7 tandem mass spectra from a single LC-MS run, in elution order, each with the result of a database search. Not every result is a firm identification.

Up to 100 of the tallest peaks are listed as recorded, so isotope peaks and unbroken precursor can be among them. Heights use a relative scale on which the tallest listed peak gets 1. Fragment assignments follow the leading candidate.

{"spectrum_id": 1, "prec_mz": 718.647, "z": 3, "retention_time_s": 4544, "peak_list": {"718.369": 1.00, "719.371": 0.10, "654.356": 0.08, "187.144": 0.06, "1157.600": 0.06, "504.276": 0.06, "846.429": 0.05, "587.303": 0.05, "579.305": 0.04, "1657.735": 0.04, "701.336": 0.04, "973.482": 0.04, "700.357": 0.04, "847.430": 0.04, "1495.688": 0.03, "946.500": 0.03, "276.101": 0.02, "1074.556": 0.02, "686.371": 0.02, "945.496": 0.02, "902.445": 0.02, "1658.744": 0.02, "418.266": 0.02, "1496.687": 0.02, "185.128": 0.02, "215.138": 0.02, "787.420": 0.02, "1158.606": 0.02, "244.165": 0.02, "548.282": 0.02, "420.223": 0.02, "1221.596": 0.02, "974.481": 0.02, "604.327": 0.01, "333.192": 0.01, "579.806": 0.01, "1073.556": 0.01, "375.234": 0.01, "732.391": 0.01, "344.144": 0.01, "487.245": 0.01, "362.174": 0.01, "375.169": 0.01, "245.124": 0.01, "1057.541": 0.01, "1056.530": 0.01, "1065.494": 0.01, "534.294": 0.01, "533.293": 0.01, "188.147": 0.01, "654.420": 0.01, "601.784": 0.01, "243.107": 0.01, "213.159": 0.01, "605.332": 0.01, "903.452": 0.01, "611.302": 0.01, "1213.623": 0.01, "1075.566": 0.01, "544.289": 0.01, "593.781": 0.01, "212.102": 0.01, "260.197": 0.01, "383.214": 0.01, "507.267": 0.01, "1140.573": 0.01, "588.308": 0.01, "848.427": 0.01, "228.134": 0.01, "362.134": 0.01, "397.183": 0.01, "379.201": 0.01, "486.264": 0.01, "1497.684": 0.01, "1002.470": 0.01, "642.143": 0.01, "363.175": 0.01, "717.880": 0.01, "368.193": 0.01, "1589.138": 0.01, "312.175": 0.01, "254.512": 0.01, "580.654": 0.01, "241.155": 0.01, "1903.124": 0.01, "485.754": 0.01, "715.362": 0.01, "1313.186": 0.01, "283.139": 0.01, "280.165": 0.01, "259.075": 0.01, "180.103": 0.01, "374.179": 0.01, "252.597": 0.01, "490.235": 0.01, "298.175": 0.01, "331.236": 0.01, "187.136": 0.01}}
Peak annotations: nothing assigned
Interpretation: unidentified
Observed mass: 2152.919 Da
Some peaks fit a peptide that may have been co-isolated: TLM[Oxidation]QVNQADSALK, charge 2, m/z 717.87; its peaks: b2 at 215.14, y2 at 260.20, y3 at 331.24, b3 at 362.17, y4 at 418.27, b4 at 490.24, y5 at 533.29, y6 at 604.33, y7 at 732.39, y8 at 846.43, b8 at 902.45, y9 at 945.50, y10 at 1073.56

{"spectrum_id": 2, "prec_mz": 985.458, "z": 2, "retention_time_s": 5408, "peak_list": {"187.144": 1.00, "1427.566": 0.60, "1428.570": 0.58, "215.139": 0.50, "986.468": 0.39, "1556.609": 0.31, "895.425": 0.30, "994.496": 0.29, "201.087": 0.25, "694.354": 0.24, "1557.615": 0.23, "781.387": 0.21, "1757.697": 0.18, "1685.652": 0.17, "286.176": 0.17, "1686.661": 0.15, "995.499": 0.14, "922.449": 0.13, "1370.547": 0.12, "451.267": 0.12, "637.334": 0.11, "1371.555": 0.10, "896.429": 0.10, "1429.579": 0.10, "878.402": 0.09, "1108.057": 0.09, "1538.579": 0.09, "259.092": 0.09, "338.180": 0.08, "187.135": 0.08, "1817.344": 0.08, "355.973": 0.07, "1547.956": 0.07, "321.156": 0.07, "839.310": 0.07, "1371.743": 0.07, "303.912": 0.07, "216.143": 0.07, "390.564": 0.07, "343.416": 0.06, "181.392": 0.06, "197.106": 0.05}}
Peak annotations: nothing assigned
Interpretation: no peptide assigned
Observed mass: 1968.901 Da

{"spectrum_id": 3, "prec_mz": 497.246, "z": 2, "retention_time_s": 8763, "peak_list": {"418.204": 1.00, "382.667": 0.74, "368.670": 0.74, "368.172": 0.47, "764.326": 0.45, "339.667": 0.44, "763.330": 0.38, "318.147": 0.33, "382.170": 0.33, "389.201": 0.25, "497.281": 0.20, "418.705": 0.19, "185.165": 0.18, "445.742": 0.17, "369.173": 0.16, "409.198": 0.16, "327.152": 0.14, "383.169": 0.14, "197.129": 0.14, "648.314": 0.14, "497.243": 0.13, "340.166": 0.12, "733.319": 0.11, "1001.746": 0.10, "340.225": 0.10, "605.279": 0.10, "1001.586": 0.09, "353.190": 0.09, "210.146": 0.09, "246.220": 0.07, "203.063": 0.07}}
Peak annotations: nothing assigned
Interpretation: no confident match
Observed mass: 992.477 Da

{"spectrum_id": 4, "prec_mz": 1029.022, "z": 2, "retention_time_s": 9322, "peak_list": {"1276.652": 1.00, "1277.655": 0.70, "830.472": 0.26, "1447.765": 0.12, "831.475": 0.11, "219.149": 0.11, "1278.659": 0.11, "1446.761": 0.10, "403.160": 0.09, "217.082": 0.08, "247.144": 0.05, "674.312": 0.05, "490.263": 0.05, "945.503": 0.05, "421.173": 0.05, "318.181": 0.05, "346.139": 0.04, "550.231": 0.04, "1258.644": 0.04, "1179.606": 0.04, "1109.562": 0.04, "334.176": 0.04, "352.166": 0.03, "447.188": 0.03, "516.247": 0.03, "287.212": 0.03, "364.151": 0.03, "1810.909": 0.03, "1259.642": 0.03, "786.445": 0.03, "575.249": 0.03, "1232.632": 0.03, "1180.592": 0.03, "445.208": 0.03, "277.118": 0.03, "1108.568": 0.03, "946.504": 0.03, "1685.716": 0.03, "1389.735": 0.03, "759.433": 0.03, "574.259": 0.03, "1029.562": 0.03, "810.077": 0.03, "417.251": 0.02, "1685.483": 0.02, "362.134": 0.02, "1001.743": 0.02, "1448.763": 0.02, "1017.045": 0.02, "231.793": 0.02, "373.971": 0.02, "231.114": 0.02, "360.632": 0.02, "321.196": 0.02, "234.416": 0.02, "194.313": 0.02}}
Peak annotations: int. SE at 217.08, a2 at 219.15, b2 at 247.14, int. EF at 277.12, int. FGI at 318.18, b3 at 334.18, int. SEF-H2O at 346.14, int. SEF at 364.15, int. SEFG at 421.17, b4-H2O at 445.21, int. PAYD at 447.19, y4 at 490.26, int. PAYDAG at 575.25, y7 at 759.43, y8 at 830.47, y8 iso1 at 831.48, y9 at 945.50, y9 iso1 at 946.50, y10 at 1108.57, y10 iso1 at 1109.56, y11 at 1179.61, y12-H2O at 1258.64, y12-H2O iso1 at 1259.64, y12 at 1276.65, y12 iso1 at 1277.66, y12 iso2 at 1278.66, y13 at 1389.74, y14 at 1446.76, y14 iso1 at 1447.77, y14 iso2 at 1448.76
Interpretation: FVSEFGIPAYDAGVITVDR as its M+1 isotope - 90%
Theoretical neutral mass: 2055.0313 Da; Share of listed intensity explained: 81%; Observed mass: 2056.029 Da (M+1 peak)

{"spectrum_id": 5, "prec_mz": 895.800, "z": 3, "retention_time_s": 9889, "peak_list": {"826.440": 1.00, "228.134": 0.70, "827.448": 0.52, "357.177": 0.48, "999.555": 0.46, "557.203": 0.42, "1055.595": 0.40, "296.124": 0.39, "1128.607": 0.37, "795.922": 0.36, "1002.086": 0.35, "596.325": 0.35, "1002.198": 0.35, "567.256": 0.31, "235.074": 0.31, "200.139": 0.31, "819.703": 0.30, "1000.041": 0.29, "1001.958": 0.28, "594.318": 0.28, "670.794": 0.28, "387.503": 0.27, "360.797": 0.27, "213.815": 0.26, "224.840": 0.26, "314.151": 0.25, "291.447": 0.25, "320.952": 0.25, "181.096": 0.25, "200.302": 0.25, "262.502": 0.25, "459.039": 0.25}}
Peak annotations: nothing assigned
Interpretation: unknown
Observed mass: 2684.378 Da

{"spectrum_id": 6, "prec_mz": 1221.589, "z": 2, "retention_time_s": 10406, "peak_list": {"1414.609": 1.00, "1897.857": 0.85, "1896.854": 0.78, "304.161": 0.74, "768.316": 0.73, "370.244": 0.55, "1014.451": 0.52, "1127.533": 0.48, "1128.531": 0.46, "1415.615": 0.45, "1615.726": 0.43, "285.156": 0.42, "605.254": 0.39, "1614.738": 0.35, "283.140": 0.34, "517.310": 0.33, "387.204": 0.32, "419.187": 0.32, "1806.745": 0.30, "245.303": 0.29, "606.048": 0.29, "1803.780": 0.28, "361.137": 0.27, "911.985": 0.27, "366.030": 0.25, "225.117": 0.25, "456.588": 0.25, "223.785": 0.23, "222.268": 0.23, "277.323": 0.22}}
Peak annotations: nothing assigned
Interpretation: none found
Observed mass: 2441.163 Da
Some peaks fit a peptide that may have been co-isolated: GVAGIFPANSIGDDIFVYADDER, charge 2, m/z 1221.09; its peaks: b4 at 285.16, y2 at 304.16, y3 at 419.19, y5 at 605.25, y6 at 768.32, y8 at 1014.45, y9 at 1127.53, y12 at 1414.61, y14 at 1614.74, y17 at 1896.85

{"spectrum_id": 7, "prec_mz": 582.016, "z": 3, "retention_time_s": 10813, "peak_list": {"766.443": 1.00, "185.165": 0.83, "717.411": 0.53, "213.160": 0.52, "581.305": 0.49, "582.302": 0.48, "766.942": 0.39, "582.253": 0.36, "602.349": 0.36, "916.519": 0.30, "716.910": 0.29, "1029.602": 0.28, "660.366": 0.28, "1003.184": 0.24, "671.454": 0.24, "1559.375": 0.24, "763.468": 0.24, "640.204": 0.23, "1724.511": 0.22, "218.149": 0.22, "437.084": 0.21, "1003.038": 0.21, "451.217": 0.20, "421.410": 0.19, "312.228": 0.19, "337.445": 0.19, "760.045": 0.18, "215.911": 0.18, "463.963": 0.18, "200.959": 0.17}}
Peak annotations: nothing assigned
Interpretation: none found
Observed mass: 1743.026 Da

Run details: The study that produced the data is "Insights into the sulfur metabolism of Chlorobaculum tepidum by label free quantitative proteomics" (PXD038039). Species: Chlorobaculum tepidum TLS. The sample: material: whole cell lysate; time: 40 hours post incubation. Digestion enzyme: trypsin. The data were collected using HCD fragmentation.